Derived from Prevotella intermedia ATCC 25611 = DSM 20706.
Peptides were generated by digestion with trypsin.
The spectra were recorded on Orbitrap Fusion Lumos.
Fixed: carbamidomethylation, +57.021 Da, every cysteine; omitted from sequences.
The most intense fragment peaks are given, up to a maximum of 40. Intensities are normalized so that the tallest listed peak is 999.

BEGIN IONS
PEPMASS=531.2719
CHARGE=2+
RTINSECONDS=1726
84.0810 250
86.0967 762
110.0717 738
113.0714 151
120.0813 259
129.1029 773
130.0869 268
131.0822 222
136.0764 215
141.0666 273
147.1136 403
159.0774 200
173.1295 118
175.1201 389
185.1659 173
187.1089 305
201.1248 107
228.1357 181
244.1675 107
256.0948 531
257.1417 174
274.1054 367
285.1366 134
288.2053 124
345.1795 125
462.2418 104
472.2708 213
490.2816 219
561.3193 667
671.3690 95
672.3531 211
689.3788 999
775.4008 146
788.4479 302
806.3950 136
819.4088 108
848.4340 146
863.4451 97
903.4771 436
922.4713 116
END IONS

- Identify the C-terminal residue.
  Arginine [R].

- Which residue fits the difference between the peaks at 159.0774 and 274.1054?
  Measured gap 115.0280 versus residue mass 115.0269: a match to aspartate (D).

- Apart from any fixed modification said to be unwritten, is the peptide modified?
  Yes. To be listed: oxidation on W7.

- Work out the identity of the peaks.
    175.1201 y1
  288.2053 y2
  490.2816 y3
  561.3193 y4
  689.3788 y5
  788.4479 y6
  903.4771 y7
  159.0774 b2
  274.1054 b3
  472.2708 y3-H2O
  672.3531 y5-NH3
  141.0666 b2-H2O
  256.0948 b3-H2O
  131.0822 a2
  228.1357 int VQ
  86.0967 immonium L/I

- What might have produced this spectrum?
  GTDVQAW(+15.99)IR
Confidence: 90%

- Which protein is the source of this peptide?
  Lysozyme C (LYZ, P00698, Gallus gallus), residues 135 to 143.